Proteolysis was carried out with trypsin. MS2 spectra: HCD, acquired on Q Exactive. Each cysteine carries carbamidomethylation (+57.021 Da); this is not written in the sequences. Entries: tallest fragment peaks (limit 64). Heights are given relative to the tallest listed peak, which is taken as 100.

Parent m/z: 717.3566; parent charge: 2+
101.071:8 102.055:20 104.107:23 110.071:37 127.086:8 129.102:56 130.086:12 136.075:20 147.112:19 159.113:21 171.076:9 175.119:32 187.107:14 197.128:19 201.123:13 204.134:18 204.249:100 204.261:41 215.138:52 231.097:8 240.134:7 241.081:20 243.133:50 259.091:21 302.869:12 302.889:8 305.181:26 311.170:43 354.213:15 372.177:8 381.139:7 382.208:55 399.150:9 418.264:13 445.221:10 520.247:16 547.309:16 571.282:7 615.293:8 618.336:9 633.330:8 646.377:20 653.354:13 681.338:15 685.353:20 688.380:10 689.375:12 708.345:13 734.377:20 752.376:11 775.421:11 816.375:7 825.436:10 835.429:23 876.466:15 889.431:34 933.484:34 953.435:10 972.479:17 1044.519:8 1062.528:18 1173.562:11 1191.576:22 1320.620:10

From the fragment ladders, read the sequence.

Precursor m/z 717.3566, charge 2+, neutral mass 1432.699 Da.

Start at 19.018 (water plus a proton) and follow the y series from the C-terminus:
y1 147.112: +128.094 = K
y2 204.134: +57.022 = G
y3 305.181: +101.047 = T
y4 418.264: +113.083 = L/I
y5 547.309: +129.045 = E
y6 646.377: +99.068 = V
y7 775.421: +129.044 = E
y8 876.466: +101.045 = T
y9 933.484: +57.018 = G
y10 1062.528: +129.044 = E
y11 1191.576: +129.048 = E
y12 1320.620: +129.044 = maybe E
Subtracting the last y ion from MH+: 113.09 = L/I

b ladder from the N-terminus, baseline proton = 1.007:
b2 243.133: +242.126 = possibly E + L/I, or K + N (order not shown)
b3 372.177: +129.044 = E

These singly charged ions give only part of the sequence: L[gap 129.044]EEGTEVELTGK. L is written for L/I.

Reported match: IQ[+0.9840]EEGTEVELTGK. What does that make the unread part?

Q[+0.9840] weighs 129.043, for the gap of 129.044.
Total: 1432.693 Da calculated, 1432.699 Da from the precursor.

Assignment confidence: 99%
Peak labels: 102.055 is imm. E; 129.102 is y1-H2O; 130.086 is y1-NH3; 147.112 is y1; 187.107 is y2-NH3; 204.134 is y2; 215.138 is a2; 243.133 is b2; 305.181 is y3; 372.177 is b3; 418.264 is y4; 547.309 is y5; 646.377 is y6; 708.345 is p-H2O^2; 775.421 is y7; 876.466 is y8; 933.484 is y9; 1044.519 is y10-H2O; 1062.528 is y10; 1173.562 is y11-H2O; 1191.576 is y11; 1320.620 is y12